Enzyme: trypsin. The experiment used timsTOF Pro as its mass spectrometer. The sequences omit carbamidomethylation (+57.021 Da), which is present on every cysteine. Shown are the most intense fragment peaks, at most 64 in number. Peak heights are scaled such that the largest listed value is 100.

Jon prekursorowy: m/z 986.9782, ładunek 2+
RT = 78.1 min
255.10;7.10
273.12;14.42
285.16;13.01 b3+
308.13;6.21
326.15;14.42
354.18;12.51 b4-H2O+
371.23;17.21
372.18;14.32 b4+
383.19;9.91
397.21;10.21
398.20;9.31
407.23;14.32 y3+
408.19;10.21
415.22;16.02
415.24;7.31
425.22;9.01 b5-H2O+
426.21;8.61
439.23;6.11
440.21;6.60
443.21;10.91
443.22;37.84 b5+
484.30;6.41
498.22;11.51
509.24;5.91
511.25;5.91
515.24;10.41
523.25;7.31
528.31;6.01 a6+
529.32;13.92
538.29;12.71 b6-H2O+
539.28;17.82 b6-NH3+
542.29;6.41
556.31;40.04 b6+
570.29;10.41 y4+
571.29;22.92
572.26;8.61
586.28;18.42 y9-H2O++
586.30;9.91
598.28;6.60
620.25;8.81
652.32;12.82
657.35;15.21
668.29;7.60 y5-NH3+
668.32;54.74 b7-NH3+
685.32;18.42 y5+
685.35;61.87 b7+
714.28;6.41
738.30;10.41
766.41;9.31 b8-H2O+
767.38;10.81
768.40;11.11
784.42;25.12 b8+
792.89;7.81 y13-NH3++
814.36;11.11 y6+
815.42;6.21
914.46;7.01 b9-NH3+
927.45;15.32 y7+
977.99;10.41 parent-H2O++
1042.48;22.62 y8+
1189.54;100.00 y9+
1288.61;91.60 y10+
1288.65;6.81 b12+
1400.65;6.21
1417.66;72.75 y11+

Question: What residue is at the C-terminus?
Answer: The residue is lysine (K).

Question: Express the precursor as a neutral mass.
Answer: In daltons, 1971.942, from (m/z − 1.00728) × 2.

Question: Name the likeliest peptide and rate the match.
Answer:
* VANSALEVFDLEDYYPK (confidence 0.99)

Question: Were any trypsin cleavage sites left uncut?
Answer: Zero missed sites.

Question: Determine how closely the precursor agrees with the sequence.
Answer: Theoretical m/z = 986.9806, thus error = -2.4 ppm.

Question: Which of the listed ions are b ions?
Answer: b3, b4, b5, b6, b7, b8 and b12.

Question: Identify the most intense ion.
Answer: Assignment for m/z 1189.54: y9+, i.e. the last 9 residues (FDLEDYYPK), charge 1+.